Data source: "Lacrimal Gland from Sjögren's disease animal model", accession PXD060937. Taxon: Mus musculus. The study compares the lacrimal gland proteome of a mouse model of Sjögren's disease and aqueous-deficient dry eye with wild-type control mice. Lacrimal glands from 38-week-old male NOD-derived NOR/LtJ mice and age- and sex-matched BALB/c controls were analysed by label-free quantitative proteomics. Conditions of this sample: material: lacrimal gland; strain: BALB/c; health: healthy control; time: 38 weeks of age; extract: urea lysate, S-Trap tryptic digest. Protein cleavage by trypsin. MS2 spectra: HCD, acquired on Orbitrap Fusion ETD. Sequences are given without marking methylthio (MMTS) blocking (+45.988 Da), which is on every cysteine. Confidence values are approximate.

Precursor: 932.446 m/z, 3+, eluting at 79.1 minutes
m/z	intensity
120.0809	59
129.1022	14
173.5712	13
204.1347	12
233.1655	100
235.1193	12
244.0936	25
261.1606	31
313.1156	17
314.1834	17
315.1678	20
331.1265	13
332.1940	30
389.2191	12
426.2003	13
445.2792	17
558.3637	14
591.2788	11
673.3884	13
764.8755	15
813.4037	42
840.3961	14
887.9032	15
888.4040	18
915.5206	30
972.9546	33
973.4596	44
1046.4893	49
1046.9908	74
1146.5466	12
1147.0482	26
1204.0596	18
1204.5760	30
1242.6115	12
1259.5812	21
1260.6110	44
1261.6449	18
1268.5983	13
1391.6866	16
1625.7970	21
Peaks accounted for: 204.1347 (y2 +GK), 332.1940 (y3 +Q), 445.2792 (y4 +I), 558.3637 (y5 +L), 673.3884 (y6 +D), 915.5206 (y8 +NK), 1391.6866 (y12), 764.8755 (y13^2+ +H), 1625.7970 (y14 +P), 813.4037 (y14^2+), 887.9032 (y15^2+ +C), 972.9546 (y17^2+ +GL), 1046.4893 (y18^2+ +F), 1146.5466 (y20^2+ +SI), 1204.0596 (y21^2+ +D), 261.1606 (b2 +FI), 389.2191 (b3 +Q), 591.2788 (b5 +DS), 129.1022 (y1-18), 314.1834 (y3-18), 315.1678 (y3-17), 1259.5812 (y22-17^2+), 233.1655 (a2), 235.1193 (PH internal), 244.0936 (QD internal), 313.1156 (QDS-18 internal), 331.1265 (QDS internal), 120.0809 (imm(F)), 888.4040 (y15^2+ 13C), 973.4596 (y17^2+ 13C), 1046.9908 (y18^2+ 13C), 1147.0482 (y20^2+ 13C)
Interpretation: FIQDSIFGLCPHMTEDNKDLIQGK - firm, 99%
Modified residues: only the fixed ones; Elemental formula: C122H191N31O38S3; Calculated monoisotopic mass: 2794.3128 Da; Matched intensity: 84%; Cleavages seen: 16 of 23; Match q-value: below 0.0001; From protein: Protein disulfide-isomerase A3 (Pdia3, P27773); Residues: 235-258; Organism: Mus musculus; Observed mass: 2794.316 Da